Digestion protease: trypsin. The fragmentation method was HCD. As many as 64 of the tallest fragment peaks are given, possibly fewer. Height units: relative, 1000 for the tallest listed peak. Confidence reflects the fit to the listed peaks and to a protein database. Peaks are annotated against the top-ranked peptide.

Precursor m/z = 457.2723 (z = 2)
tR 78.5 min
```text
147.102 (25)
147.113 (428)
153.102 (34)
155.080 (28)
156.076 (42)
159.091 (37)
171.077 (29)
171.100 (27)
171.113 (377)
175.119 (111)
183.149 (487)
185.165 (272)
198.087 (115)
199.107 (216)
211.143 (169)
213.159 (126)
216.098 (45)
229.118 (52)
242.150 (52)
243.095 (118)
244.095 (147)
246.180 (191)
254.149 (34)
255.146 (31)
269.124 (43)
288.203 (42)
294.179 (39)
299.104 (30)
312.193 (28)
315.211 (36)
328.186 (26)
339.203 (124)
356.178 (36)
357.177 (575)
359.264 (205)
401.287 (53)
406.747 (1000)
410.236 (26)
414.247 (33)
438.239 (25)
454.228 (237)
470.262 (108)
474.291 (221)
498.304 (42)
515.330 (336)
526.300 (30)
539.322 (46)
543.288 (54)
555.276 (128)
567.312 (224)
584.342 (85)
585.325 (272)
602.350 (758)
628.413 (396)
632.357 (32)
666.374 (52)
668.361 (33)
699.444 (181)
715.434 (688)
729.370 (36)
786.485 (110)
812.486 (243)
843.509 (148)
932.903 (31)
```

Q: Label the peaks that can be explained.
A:
y1: 147.113
a2: 171.113
internal-PI-CO: 183.149
internal-LV-CO: 185.165
b2: 199.107
internal-PI: 211.143
internal-LV: 213.159
internal-DL: 229.118
internal-IQ: 242.150
y2: 246.180
b3-H2O: 294.179
b3: 312.193
internal-DLV: 328.186
internal-PIQ: 339.203
internal-IQD: 357.177
y3: 359.264
y7++: 406.747
internal-PIQD: 454.228
internal-IQDL: 470.262
y4: 474.291
b5: 555.276
internal-PIQDL: 567.312
y5-H2O: 584.342
y5-NH3: 585.325
y5: 602.350
b6: 668.361
y6: 715.434
y7: 812.486

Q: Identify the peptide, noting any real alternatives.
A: TPIQDLVK, probability 0.99
Another precursor seems to contribute: AGSALNLIR/2 at m/z 457.77, with y1 175.119, b3 216.098, y2 288.203, y3 401.287, y4 515.330, y5 628.413, y7 786.485, y8 843.509